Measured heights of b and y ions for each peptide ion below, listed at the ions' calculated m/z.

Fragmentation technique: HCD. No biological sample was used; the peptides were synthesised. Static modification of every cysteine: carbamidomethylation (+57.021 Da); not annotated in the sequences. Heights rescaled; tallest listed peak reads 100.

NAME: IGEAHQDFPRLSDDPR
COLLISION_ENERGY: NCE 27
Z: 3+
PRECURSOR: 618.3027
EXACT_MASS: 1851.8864
#m/e,Relative intensity,assignment
791.368,100,b14^2
272.172,76,y2
751.337,4,b7
508.251,3,b5
733.855,3,b13^2
175.119,2,y1
551.786,2,y9^2
609.299,2,y10^2
636.310,2,b6
673.328,2,y11^2
741.858,2,y12^2
898.405,2,b8
300.155,1,b3
870.408,1,y15^2

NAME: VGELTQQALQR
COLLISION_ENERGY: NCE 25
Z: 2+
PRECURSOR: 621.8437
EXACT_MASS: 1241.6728
#m/e,Relative intensity,assignment
844.464,100,y7
743.416,66,y6
286.140,61,b3
615.357,52,y5
487.299,40,y4
957.548,32,y8
303.178,29,y2
416.262,28,y3
399.224,26,b4
175.119,22,y1
572.309,20,y10^2
157.097,16,b2
479.277,15,y8^2
500.271,13,b5
827.426,13,b8
543.799,11,y9^2
1143.612,10,y10
628.330,9,b6
422.735,8,y7^2
756.389,8,b7
940.510,8,b9
1068.568,6,b10
1086.590,5,y9
372.212,3,y6^2

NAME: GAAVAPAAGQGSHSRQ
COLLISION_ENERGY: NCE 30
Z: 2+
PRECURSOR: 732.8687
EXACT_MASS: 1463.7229
#m/e,Relative intensity,assignment
1095.529,100,y11
548.268,71,y11^2
299.171,33,b4
583.787,33,y12^2
1166.566,28,y12
200.103,27,b3
370.208,26,b5
856.402,17,y8
927.439,10,y9
671.322,6,y6
390.210,5,y3
464.223,5,y9^2
633.321,5,y13^2
668.839,5,y14^2
998.476,5,y10
609.336,4,b8
799.381,4,y7
527.268,3,y4
129.066,2,b2

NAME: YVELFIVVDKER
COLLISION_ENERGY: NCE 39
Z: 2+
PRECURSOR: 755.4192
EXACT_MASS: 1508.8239
#m/e,Relative intensity,assignment
263.139,100,b2
432.257,100,y3
1005.573,86,y8
745.420,82,y6
858.504,73,y7
392.182,61,b3
175.119,49,y1
1247.699,49,y10
646.352,39,y5
1118.657,35,y9
547.283,22,y4
505.266,10,b4
304.162,8,y2
503.290,8,y8^2
624.353,4,y10^2
1346.768,4,y11
373.214,3,y6^2
429.756,3,y7^2
652.334,2,b5